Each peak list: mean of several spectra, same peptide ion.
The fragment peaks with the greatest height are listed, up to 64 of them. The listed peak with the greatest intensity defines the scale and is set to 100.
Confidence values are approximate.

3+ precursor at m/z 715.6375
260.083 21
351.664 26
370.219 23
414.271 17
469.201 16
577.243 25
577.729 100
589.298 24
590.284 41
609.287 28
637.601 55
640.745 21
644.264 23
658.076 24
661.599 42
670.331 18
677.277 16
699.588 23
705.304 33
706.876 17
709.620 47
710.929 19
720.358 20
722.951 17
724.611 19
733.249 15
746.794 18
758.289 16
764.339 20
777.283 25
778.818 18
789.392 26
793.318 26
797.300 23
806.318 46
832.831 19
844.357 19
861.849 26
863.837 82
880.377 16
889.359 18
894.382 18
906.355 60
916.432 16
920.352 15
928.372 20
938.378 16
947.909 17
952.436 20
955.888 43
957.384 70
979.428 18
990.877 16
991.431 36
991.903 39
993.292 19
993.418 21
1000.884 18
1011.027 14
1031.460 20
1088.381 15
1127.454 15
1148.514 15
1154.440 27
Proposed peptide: YAVEQHHEC(+57.02)PTEEDWSK
Certainty: 90%
Other candidates: n/a
Calculated monoisotopic mass: 2143.8905 Da; Backbone bonds with an ion: 6 of 16; Residues the ladder does not order: Y1-A2, E4-H7, E8-C9, E12-K17
Interpreted peaks: 793.318 = y6; 894.382 = y7; 991.431 = y8; 640.745 = y10(2+); 906.355 = y14(2+); 955.888 = y15(2+); 637.601 = y15(3+); 1154.440 = b9; 577.729 = b9(2+); 832.831 = y13-18(2+); 797.300 = b13-17(2+); 990.877 = b16-18(2+); 709.620 = precursor-18(3+); 758.289 = int. PTEEDW

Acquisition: Organism: Zea mays. Fragment ions were generated by CID.